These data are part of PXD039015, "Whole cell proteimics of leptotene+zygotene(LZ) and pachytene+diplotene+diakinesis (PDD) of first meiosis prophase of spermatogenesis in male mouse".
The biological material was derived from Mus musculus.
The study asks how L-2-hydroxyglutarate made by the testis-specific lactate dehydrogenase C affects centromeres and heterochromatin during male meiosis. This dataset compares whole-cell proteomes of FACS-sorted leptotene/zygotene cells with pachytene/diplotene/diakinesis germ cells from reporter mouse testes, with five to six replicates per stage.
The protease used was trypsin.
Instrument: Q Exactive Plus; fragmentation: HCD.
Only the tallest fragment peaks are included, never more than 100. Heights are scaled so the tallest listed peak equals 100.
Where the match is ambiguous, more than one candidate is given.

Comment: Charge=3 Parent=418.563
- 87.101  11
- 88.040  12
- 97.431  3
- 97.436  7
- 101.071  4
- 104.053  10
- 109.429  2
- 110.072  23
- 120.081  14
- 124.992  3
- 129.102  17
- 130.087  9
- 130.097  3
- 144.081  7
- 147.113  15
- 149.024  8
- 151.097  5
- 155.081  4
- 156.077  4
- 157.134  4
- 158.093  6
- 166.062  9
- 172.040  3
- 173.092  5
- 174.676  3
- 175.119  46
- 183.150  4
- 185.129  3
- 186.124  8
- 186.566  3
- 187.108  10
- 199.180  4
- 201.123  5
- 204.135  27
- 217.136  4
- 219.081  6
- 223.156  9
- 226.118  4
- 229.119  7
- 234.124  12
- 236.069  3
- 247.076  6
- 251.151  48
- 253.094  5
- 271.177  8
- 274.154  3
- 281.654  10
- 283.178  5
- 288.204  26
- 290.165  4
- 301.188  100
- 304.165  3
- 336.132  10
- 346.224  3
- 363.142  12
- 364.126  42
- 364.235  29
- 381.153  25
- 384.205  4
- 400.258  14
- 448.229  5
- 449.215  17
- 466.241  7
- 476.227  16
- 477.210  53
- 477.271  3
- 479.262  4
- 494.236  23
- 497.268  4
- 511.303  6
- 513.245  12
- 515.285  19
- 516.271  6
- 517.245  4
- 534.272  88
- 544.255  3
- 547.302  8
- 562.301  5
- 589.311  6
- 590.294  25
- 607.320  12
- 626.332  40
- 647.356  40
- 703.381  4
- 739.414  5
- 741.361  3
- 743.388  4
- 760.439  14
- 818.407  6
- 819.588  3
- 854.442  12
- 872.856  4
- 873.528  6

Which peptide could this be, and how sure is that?
QDHLLLDMLR (0.99)

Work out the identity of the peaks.
88.040 -> imm(D) | 101.071 -> a1 | 104.053 -> imm(M) | 110.072 -> imm(H) | 158.093 -> y1-17 | 175.119 -> y1 | 201.123 -> internal LD-28 | 219.081 -> internal DM-28 | 229.119 -> internal LD | 247.076 -> internal DM | 253.094 -> internal DH | 271.177 -> y2-17 | 288.204 -> y2 | 304.165 -> b5(2+) | 363.142 -> b3-18 | 364.126 -> b3-17 | 381.153 -> b3 | 466.241 -> a4 | 476.227 -> b4-18 | 477.210 -> b4-17 | 479.262 -> internal DHLL | 494.236 -> b4 | 517.245 -> y4-17 | 534.272 -> y4 | 589.311 -> b5-18 | 590.294 -> b5-17 | 607.320 -> b5 | 647.356 -> y5 | 703.381 -> b6-17 | 760.439 -> y6 | 818.407 -> b7-17 | 873.528 -> y7
Likely co-fragmented peptide: IHLFDIDVPGK [z=3] - 147.113 -> y1 | 204.135 -> y2 | 251.151 -> b2 | 301.188 -> y3 | 364.235 -> b3 | 400.258 -> y4 | 511.303 -> b4 | 515.285 -> y5 | 626.332 -> b5 | 739.414 -> b6 | 854.442 -> b7